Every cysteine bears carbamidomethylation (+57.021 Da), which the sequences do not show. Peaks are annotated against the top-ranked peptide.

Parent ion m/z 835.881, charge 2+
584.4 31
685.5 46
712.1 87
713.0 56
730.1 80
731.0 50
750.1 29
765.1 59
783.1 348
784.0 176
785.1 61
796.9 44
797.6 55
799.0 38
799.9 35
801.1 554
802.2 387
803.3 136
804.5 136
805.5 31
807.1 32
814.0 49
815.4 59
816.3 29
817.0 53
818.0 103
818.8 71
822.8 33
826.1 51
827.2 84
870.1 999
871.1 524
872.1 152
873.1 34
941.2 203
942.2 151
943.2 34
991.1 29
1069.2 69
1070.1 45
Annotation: y8 (870.1); y9 +A (941.2); y11 +GA (1069.2); b9 (730.1); b10 +A (801.1); b9-H2O (712.1); b10-H2O (783.1); b10-H2O 13C (784.0); y8 13C (871.1); y9 13C (942.2); y11 13C (1070.1)
Possible sequences:
  ATEAGGDGAAPPEEEAAK 0.90
Formula: C68H107N19O30; Share of listed intensity explained: 62%; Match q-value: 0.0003; Order taken from the database: A1-D7, G8-A9, P11-K18

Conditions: Cleavage enzyme: trypsin. Fragmented by CID. Fragment masses are of low resolution, good to about 0.5 m/z.